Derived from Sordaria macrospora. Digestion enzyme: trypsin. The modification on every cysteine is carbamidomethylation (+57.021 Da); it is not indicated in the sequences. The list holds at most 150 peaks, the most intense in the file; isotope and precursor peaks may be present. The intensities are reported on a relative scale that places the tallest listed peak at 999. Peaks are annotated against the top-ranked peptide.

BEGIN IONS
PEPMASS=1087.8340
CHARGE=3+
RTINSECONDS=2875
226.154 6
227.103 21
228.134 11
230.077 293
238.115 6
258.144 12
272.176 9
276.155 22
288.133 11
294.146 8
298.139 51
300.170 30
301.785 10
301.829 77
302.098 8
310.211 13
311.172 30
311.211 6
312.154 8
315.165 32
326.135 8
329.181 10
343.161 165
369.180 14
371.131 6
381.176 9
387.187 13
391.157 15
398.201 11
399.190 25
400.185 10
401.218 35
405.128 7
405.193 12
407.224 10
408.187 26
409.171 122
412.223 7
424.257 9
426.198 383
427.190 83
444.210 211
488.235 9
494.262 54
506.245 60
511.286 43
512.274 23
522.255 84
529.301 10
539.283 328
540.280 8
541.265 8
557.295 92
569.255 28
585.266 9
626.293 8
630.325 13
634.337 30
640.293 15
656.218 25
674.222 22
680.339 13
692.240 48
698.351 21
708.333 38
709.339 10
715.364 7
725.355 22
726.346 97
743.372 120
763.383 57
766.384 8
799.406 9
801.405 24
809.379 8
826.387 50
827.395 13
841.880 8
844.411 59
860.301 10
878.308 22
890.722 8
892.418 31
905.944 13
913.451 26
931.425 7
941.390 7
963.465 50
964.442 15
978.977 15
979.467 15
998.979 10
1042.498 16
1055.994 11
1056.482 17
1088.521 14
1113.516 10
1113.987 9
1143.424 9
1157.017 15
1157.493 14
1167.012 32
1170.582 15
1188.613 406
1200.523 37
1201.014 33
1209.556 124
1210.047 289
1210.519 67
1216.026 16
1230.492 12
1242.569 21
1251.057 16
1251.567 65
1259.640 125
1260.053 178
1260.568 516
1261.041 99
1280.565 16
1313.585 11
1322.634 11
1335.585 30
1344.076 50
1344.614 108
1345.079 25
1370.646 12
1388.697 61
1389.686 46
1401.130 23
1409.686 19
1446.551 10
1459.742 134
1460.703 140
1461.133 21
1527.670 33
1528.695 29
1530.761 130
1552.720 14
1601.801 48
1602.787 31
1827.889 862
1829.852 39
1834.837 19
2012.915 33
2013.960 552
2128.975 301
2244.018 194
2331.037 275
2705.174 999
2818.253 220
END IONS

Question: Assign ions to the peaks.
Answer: y2 = 276.16, y3 = 405.19, y4 = 506.25, y5 = 634.34, y6 = 763.38, y7 = 892.42, y8 = 963.47, y10 = 1188.61, y11 = 1259.64, y11^2 = 630.33, y12 = 1388.70, y13 = 1459.74, y14 = 1530.76, y15 = 1601.80, y15^2 = 801.41, y17 = 1827.89, y18^2 = 978.98, y19 = 2013.96, y20 = 2128.98, y21 = 2244.02, y22 = 2331.04, y23^2 = 1209.56, y24^2 = 1260.05, y25 = 2705.17, y26 = 2818.25, b2 = 230.08, b3 = 343.16, b4 = 444.21, b5 = 557.30, b6 = 743.37, b7 = 844.41, y2-H2O = 258.14, y3-H2O = 387.19, y4-H2O = 488.24, y10-H2O = 1170.58, y17-NH3^2 = 905.94, y19-NH3^2 = 998.98, y20-H2O^2 = 1055.99, y20-NH3^2 = 1056.48, y21-H2O^2 = 1113.52, y21-NH3^2 = 1113.99, y22-H2O^2 = 1157.02, y22-NH3^2 = 1157.49, y23-H2O^2 = 1200.52, y24-H2O^2 = 1251.06, y24-NH3^2 = 1251.57, y25-H2O^2 = 1344.08, y25-NH3^2 = 1344.61, y26-NH3^2 = 1401.13, b3-NH3 = 326.14, b4-H2O = 426.20, b4-NH3 = 427.19, b5-H2O = 539.28, b6-H2O = 725.36, b6-NH3 = 726.35, b8-H2O = 913.45, a3 = 315.17, a5 = 529.30, int. PK = 226.15, int. EP = 227.10, int. NL = 228.13, int. LW-CO = 272.18, int. WT = 288.13, int. PEA = 298.14, int. LW = 300.17, int. N[Deamidated]GE = 302.10, int. NLT-H2O = 311.17, int. NLT = 329.18, int. TLW = 401.22, int. SSDN[Deamidated] = 405.13, int. PEAAAE = 569.26, y23-H2O^2+i = 1201.01, y23^2+i = 1210.05

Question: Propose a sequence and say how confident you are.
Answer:
  DNLTLWTSSDN[Deamidated]GEPEAAAEAPKAEEKTEEK (confidence 0.90)

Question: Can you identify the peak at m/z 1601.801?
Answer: The peak at m/z 1601.801 is assigned to y15, which represents the last 15 residues (AAAEAPKAEEKTEEK), charge 1+.

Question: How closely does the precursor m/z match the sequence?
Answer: Error in ppm: -1.3 (calculated m/z 1087.8354).

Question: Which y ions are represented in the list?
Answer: y2, y3, y4, y5, y6, y7, y8, y10, y11, y12, y13, y14, y15, y17, y18, y19, y20, y21, y22, y23, y24, y25 and y26.

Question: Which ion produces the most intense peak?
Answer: Peak m/z 2705.174 -> y25: the last 25 residues (WTSSDNGEPEAAAEAPKAEEKTEEK), charge 1+.